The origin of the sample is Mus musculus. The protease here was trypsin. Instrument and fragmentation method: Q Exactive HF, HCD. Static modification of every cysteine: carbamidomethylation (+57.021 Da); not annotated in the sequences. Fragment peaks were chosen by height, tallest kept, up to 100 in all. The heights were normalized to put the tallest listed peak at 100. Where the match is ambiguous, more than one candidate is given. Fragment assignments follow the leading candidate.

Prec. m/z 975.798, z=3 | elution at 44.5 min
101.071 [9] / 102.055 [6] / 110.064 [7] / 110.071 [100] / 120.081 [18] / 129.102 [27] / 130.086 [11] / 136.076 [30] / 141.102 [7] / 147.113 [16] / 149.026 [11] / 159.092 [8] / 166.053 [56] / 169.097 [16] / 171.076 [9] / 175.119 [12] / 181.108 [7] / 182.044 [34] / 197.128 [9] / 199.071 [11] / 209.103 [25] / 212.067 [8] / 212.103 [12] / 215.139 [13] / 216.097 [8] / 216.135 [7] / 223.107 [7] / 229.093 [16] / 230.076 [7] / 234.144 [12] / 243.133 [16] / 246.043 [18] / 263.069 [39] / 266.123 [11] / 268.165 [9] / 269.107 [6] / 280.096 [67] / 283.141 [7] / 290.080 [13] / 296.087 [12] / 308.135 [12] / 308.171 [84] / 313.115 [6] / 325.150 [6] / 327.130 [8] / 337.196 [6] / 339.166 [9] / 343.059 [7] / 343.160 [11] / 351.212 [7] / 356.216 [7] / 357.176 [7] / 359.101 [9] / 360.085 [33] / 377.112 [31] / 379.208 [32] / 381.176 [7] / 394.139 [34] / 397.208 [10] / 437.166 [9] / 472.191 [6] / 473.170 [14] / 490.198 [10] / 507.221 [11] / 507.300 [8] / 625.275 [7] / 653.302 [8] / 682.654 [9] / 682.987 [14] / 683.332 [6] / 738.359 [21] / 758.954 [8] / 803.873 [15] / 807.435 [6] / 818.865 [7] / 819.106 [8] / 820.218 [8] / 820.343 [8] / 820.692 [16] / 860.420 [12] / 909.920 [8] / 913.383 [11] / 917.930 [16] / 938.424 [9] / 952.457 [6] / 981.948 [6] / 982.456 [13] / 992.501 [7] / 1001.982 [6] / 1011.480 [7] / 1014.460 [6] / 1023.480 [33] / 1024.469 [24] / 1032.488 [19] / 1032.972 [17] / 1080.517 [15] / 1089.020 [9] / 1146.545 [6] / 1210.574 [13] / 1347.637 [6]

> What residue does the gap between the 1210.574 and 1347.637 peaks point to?
The gap equals 137.063 and corresponds to histidine (H), which has a residue mass of 137.059.

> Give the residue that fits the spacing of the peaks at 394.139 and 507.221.
The match is leucine or isoleucine (L/I): gap 113.082, residue mass 113.084.

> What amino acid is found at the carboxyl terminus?
M (methionine).

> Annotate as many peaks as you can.
y1 at 166.053 | y2 at 280.096 | y3 at 394.139 | y4 at 507.221 | b3 at 308.171 | b4 at 379.208 | b5 at 507.300 | b9 at 992.501 | b11 at 1210.574 | b12 at 1347.637 | b13²⁺ at 738.359 | b14²⁺ at 803.873 | b15²⁺ at 860.420 | b16²⁺ at 917.930 | b17²⁺ at 981.948 | b18²⁺ at 1032.488 | b19²⁺ at 1089.020 | y2-CH4SO at 216.097 | y2-NH3 at 263.069 | y3-NH3 at 377.112 | y4-NH3 at 490.198 | b18-H2O²⁺ at 1023.480 | b19-NH3²⁺ at 1080.517 | a4 at 351.212 | AH-CO internal at 181.108 | TL-H2O internal at 197.128 | AH internal at 209.103 | TL internal at 215.139 | NN internal at 229.093 | LE internal at 243.133 | HQ internal at 266.123 | MH internal at 269.107 | HAK internal at 337.196 | ENL-H2O internal at 339.166 | LLE internal at 356.216 | ENL internal at 357.176 | immonium Q at 101.071 | immonium E at 102.055 | immonium H at 110.071 | b17²⁺ isotope at 982.456

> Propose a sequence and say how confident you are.
VAHAKEENLSMHQMLDQTLLELNNM[+15.9949] 99%

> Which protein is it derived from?
Isoform 2 of Tropomyosin alpha-1 chain (Tpm1, P58771-2), residues 260 to 284; it is shared, with other genes numbering 2.

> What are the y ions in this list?
y1, y2, y3 and y4.

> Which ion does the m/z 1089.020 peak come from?
Ion b19²⁺ is the peak at m/z 1089.020: the first 19 residues (VAHAKEENLSMHQMLDQTL), charge 2+.